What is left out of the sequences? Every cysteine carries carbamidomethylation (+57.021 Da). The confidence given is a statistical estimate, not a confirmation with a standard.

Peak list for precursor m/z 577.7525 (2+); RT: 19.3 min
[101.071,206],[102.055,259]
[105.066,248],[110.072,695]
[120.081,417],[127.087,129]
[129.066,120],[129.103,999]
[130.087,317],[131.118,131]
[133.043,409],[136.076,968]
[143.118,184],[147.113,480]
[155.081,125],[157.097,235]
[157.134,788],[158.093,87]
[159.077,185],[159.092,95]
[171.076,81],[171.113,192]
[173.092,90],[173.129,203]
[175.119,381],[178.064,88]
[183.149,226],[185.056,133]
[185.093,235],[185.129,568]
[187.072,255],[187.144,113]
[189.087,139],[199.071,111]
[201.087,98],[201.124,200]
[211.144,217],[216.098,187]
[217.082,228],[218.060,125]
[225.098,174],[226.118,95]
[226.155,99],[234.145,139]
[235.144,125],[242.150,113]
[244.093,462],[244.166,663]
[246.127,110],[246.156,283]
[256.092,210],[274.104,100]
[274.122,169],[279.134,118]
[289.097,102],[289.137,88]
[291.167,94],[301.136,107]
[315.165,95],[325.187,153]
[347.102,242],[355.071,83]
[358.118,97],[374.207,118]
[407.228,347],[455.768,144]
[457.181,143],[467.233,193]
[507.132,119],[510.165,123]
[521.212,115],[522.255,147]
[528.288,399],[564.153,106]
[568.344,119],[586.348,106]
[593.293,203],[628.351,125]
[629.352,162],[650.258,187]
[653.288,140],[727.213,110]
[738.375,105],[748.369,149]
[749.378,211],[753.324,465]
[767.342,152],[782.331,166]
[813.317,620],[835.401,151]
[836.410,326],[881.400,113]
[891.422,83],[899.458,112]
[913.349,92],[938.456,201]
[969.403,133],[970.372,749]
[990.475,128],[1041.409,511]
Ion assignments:
y1-H2O+ 129.103
imm. Y 136.076
a2+ 157.134
y8+ 970.372
y2+ 244.166
b2+ 185.129
y9+ 1041.409
y1+ 147.113
y6+ 753.324
imm. C(cam) 133.043
y3+ 407.228
y1-NH3+ 130.087
internal-CAD 347.102
y5+ 593.293
y4+ 522.255
y7++ 457.181
internal-CADY 510.165
internal-CCAD 507.132
y9++ 521.212
b3+ 242.150
internal-AGC 289.097
y2-H2O+ 226.155
y7+ 913.349
First choice: IAGCCADYPK
How sure: very strong
Formula: C48H75N13O16S2 | Share of listed intensity explained: 39% | Cleavages seen: 9 of 9 | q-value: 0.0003 | Protein match: Uncharacterized protein LOC116307656 (LOC116307656, A0A6P8J2K8) | Location: 129-138 | Observed mass: 1153.490 Da | Specificity: one end was not made by the enzyme

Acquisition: The sample derives from Actinia fragacea. The sample: extract: SDT buffer protein extract, trypsin digest. Proteins were digested with trypsin. Spectra were acquired by HCD fragmentation; the instrument was Q Exactive HF.